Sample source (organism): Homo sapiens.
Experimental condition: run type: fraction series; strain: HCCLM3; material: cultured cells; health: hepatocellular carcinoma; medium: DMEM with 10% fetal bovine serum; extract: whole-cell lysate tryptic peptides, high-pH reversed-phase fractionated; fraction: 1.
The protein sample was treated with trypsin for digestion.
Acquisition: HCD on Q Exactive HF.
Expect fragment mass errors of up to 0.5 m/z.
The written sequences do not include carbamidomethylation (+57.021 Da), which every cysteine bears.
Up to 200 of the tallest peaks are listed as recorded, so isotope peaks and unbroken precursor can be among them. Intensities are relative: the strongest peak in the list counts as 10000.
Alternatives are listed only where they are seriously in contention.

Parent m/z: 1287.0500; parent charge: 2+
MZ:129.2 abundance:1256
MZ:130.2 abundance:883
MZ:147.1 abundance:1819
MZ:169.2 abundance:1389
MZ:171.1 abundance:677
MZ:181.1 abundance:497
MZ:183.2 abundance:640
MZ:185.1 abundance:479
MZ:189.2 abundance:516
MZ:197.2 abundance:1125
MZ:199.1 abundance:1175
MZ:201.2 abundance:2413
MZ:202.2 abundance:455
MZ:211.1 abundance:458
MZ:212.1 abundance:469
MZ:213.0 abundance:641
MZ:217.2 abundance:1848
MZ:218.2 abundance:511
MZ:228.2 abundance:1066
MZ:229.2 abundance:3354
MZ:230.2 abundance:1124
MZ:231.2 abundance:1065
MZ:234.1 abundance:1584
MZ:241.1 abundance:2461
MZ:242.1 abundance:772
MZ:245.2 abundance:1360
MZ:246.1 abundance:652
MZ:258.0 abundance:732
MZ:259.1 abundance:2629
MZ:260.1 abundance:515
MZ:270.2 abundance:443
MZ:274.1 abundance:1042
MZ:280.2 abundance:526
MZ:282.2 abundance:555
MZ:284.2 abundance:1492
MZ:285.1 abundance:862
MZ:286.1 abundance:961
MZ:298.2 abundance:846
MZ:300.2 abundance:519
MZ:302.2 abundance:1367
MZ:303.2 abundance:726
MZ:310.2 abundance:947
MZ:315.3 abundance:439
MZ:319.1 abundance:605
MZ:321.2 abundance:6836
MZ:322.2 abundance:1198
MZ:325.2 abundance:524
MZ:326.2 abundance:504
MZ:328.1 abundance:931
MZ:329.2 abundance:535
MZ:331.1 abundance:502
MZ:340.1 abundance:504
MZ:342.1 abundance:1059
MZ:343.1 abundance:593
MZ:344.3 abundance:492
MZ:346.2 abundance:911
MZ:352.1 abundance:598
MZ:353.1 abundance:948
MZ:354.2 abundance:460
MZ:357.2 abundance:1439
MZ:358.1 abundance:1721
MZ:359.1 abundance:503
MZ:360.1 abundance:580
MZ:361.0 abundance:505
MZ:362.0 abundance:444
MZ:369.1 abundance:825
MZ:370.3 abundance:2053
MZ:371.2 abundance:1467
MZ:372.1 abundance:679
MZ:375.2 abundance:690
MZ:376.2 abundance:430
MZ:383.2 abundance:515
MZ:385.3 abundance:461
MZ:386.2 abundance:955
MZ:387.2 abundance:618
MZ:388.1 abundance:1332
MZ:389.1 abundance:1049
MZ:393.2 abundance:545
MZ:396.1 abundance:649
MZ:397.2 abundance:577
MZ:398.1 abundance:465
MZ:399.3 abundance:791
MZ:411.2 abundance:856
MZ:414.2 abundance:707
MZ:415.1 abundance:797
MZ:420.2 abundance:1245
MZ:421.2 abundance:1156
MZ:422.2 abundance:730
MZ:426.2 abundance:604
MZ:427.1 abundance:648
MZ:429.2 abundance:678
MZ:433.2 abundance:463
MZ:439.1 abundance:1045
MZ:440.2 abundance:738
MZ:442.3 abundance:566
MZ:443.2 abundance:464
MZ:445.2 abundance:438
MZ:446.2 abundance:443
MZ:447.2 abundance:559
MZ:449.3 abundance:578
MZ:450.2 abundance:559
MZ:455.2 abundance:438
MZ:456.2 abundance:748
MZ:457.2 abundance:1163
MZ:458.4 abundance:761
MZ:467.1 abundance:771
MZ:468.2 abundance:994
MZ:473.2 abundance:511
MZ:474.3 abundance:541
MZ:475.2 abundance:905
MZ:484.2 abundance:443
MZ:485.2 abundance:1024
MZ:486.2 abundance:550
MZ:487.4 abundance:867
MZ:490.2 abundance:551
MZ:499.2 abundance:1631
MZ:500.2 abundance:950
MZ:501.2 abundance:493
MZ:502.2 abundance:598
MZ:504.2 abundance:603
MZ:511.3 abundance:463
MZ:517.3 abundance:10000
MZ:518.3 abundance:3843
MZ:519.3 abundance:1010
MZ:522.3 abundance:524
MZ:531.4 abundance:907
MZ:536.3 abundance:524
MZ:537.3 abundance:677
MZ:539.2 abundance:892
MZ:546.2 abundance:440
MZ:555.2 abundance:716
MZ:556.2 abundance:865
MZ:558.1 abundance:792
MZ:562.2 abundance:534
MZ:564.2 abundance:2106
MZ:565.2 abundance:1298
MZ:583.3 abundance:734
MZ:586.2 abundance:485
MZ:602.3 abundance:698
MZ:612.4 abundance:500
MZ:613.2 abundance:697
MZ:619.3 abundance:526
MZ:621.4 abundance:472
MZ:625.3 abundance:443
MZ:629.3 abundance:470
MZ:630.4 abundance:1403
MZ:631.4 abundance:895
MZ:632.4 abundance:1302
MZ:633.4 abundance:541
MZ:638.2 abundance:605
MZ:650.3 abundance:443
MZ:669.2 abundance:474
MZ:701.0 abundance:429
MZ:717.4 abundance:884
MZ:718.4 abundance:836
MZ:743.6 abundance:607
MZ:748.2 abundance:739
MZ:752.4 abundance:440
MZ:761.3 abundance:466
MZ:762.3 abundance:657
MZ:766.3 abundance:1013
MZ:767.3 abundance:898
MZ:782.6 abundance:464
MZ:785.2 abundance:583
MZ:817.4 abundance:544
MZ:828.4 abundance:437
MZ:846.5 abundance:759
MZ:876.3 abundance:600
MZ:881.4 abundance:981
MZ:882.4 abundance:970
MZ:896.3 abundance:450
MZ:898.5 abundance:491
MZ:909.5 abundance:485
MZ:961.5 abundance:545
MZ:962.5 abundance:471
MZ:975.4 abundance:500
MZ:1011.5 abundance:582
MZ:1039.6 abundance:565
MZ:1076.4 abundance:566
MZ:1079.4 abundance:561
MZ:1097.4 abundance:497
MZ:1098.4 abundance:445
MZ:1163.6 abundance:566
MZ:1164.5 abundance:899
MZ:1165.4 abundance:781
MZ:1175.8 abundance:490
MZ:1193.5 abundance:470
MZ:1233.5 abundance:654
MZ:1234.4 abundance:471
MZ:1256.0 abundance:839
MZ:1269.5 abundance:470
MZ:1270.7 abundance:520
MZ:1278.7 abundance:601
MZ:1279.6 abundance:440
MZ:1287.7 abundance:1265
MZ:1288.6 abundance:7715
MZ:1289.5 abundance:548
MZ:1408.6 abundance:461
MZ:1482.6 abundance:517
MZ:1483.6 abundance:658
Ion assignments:
147.1  y1+ +K
234.1  y2+ +S
321.2  y3+ +S
420.2  y4+ +V
517.3  y5+ +P
630.4  y6+ +L
717.4  y7+ +S
846.5  y8+ +E
961.5  y9+ +D
1076.4  y10+ +D
1163.6  y11+ +S
229.2  b2+ +VE
358.1  b3+ +E
129.2  y1-H2O+
612.4  y6-H2O+
828.4  y8-H2O+
1408.6  y13-NH3+
211.1  b2-H2O+
340.1  b3-H2O+
556.2  b5-H2O+
201.2  a2+
359.1  b3+ iso1
518.3  y5+ iso1
Ranking:
#1 VEEESTGDPFGFDSDDESLPVSSK 90%
Calculated monoisotopic mass: 2572.0977 Da; Matched intensity: 23%; Backbone bonds with an ion: 13 of 23; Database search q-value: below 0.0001; Species: Homo sapiens; Measured neutral mass: 2572.085 Da